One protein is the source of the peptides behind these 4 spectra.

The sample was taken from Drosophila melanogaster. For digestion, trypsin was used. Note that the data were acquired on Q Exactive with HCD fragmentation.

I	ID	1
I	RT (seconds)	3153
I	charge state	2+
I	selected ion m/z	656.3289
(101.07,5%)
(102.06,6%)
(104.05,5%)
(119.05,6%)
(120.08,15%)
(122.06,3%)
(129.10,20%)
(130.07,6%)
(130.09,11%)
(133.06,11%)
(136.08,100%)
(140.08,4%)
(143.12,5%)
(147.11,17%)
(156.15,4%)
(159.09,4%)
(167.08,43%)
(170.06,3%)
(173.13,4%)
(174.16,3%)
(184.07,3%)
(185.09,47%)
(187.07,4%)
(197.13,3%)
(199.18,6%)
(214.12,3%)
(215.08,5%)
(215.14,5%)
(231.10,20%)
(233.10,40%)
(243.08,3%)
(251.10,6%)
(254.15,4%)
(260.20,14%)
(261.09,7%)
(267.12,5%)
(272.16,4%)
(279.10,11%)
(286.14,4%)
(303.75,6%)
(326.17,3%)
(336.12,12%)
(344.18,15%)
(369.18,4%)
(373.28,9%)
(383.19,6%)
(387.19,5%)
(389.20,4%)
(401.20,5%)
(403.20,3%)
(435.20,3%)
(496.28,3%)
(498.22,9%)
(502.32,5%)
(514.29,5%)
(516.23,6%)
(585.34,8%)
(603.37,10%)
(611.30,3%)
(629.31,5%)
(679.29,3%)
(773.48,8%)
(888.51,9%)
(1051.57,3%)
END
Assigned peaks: 147.11 is y1; 260.20 is y2; 373.28 is y3; 502.32 is y4; 603.37 is y5; 773.48 is y7; 888.51 is y8; 1051.57 is y9; 261.09 is b2; 129.10 is y1-H2O; 130.09 is y1-NH3; 243.08 is b2-H2O; 102.06 is a1; 233.10 is a2; 254.15 is internal GIT-H2O; 272.16 is internal GIT; 286.14 is internal DGI; 326.17 is internal ITE-H2O; 336.12 is internal YDG; 344.18 is internal ITE; 387.19 is internal DGIT; 401.20 is internal GITE; 104.05 is imm. M; 136.08 is imm. Y
Match: EMYDGITELIK 99%

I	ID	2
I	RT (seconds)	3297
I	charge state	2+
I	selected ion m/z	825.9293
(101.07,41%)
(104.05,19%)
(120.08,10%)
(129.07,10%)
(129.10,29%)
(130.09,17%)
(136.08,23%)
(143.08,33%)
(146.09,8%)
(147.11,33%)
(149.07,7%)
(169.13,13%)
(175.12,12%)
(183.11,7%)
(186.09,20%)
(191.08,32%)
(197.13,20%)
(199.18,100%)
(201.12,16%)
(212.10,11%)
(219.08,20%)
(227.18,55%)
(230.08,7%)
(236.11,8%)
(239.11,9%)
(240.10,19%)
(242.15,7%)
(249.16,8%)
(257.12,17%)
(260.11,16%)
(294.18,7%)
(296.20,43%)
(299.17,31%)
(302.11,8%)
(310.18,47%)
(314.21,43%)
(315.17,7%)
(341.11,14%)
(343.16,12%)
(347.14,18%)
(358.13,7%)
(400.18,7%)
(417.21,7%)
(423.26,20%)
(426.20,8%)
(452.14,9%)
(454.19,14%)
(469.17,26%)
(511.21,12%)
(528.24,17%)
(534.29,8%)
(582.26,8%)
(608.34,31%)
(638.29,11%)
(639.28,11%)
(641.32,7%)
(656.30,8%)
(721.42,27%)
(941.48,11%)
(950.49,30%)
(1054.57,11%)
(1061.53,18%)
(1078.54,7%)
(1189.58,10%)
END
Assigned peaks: 147.11 is y1; 310.18 is y2; 423.26 is y3; 608.34 is y5; 721.42 is y6; 950.49 is y9; 1078.54 is y10; 227.18 is b2; 314.21 is b3; 129.10 is y1-H2O; 130.09 is y1-NH3; 534.29 is y4-NH3; 1061.53 is y10-NH3; 1189.58 is y11-NH3; 296.20 is b3-H2O; 199.18 is a2; 183.11 is internal IS-H2O; 186.09 is internal QG; 191.08 is internal SM-CO; 201.12 is internal IS; 219.08 is internal SM; 230.08 is internal GGD; 242.15 is internal QI; 257.12 is internal QQ; 260.11 is internal MQ; 299.17 is internal LGQ; 343.16 is internal GGDL; 347.14 is internal SMQ; 358.13 is internal QGGD; 101.07 is imm. Q; 104.05 is imm. M; 136.08 is imm. Y
Match: IISMQQGGDLGQIYK 99%

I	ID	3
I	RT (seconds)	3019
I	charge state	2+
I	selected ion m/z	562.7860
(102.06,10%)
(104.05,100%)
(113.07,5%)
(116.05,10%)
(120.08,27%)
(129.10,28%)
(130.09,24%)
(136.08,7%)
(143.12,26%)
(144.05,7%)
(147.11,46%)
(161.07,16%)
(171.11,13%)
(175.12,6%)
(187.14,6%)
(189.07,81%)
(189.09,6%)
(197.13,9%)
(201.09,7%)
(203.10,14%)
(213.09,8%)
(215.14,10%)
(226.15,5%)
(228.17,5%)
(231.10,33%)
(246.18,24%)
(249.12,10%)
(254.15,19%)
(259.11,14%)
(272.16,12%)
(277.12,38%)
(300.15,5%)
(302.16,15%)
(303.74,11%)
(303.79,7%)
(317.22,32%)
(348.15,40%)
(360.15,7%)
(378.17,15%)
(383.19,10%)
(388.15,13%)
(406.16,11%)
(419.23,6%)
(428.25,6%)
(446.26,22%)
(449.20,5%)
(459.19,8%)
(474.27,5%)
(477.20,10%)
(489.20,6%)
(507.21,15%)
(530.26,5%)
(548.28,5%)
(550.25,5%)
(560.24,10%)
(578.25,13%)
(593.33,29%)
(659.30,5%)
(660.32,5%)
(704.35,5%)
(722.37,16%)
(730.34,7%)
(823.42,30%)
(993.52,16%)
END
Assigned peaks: 147.11 is y1; 246.18 is y2; 317.22 is y3; 446.26 is y4; 593.33 is y5; 722.37 is y6; 823.42 is y7; 993.52 is y9; 189.07 is b2; 302.16 is b3; 129.10 is y1-H2O; 130.09 is y1-NH3; 228.17 is y2-H2O; 428.25 is y4-H2O; 161.07 is a2; 143.12 is internal GL-CO; 171.11 is internal GL; 187.14 is internal LT-CO; 197.13 is internal LT-H2O; 201.09 is internal EA; 203.10 is internal TE-CO; 213.09 is internal TE-H2O; 215.14 is internal LT; 231.10 is internal TE; 249.12 is internal EF-CO; 254.15 is internal GLT-H2O; 259.11 is internal EF-H2O; 272.16 is internal GLT; 277.12 is internal EF; 300.15 is internal EAV; 348.15 is internal FEA; 360.15 is internal TEF-H2O; 378.17 is internal TEF; 388.15 is internal EFE-H2O; 406.16 is internal EFE; 477.20 is internal EFEA; 507.21 is internal TEFE; 102.06 is imm. E; 104.05 is imm. M; 120.08 is imm. F
Match: MGLTEFEAVK 99%

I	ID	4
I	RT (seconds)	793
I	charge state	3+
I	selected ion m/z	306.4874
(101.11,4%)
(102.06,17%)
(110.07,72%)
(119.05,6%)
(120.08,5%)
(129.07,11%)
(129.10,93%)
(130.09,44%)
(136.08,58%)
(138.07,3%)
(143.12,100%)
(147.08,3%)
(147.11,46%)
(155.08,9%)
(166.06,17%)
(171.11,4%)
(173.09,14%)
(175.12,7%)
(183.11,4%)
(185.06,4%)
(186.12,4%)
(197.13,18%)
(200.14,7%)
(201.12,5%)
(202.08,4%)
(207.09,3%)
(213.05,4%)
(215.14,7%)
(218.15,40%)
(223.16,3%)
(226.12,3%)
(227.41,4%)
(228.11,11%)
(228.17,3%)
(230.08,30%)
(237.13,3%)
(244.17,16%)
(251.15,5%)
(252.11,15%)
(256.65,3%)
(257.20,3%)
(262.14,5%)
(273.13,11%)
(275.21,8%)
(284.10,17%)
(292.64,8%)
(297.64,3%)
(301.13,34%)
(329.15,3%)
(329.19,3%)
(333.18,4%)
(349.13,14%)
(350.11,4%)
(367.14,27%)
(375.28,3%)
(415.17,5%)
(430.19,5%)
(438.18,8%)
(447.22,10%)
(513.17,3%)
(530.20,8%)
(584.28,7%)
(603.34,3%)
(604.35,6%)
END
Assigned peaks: 147.11 is y1; 218.15 is y2; 333.18 is y3; 447.22 is y4; 584.28 is y5; 292.64 is y5 2+; 171.11 is b2; 129.10 is y1-H2O; 130.09 is y1-NH3; 200.14 is y2-H2O; 201.12 is y2-NH3; 430.19 is y4-NH3; 143.12 is a2; 202.08 is internal ND-CO; 230.08 is internal ND; 252.11 is internal HN; 273.13 is internal YH-CO; 301.13 is internal YH; 367.14 is internal HND; 415.17 is internal YHN; 438.18 is internal HNDA; 530.20 is internal YHND; 101.11 is imm. K; 110.07 is imm. H; 136.08 is imm. Y
Match: GIYHNDAK 99%

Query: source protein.
Arginine kinase 1 (Argk1, P48610).

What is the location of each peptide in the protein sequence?
GIYHNDAK (209-216), IISMQQGGDLGQIYK (230-244), MGLTEFEAVK (331-340), EMYDGITELIK (341-351).

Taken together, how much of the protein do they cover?
Coverage = 44/356 residues = 12%.